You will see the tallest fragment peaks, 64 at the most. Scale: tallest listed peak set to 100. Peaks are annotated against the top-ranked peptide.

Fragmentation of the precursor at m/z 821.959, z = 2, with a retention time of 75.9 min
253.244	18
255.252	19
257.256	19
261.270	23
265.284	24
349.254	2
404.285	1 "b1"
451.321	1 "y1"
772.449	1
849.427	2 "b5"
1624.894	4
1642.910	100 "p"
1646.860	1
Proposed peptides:
1. [+304.2071]-VESNDTLEK[+304.2071] (strong)
Modifications: a TMTpro tag on the N-terminus and a TMTpro tag on K9 | Calculated mass: 1641.9071 Da | Bonds covered: 3 of 8 | Species: Cricetulus griseus | Neutral mass: 1641.903 Da | Residues the ladder does not order: E2-D5, T6-E8

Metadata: Biological source: Cricetulus griseus. Conditions of this sample: run type: fraction series; strain: CHO-K1 GS; material: cells; extract: tryptic peptides, high pH reversed-phase fraction; fraction: fraction 1. Protease used: trypsin. What were the spectra measured on? timsTOF Pro.